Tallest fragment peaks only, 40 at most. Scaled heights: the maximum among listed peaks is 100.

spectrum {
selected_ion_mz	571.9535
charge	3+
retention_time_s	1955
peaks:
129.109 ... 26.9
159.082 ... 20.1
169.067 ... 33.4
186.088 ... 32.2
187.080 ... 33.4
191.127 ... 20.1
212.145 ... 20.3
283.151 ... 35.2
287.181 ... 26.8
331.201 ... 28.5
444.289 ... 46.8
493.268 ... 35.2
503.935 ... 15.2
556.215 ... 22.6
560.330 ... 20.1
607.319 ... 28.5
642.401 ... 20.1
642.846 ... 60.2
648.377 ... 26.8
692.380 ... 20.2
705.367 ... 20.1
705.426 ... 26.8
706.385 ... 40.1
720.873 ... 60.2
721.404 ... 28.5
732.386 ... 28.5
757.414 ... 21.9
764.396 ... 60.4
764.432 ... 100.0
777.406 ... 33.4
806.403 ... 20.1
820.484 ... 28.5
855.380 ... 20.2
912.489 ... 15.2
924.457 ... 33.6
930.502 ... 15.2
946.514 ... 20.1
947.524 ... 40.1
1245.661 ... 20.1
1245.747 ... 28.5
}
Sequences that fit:
- DASGVAVELDEEARPR 0.90
PTMs: none | Chemical formula: C70H116N22O28 | Matched intensity: 30% | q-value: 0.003 | Residues the ladder does not order: D1-A2, V7-E8, L9-D10, E11-R16
Peaks accounted for: 159.082 -> a2; 169.067 -> b2-18; 187.080 -> b2; 493.268 -> y8^2; 607.319 -> y10^2; 642.846 -> y11^2; 692.380 -> y12^2; 720.873 -> y13^2; 757.414 -> y6; 764.396 -> y14^2

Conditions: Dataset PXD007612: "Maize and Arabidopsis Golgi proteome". Organisms in this study: Arabidopsis thaliana and Zea mays. Digestion of the proteins employed trypsin. Note that the instrument was TripleTOF 5600.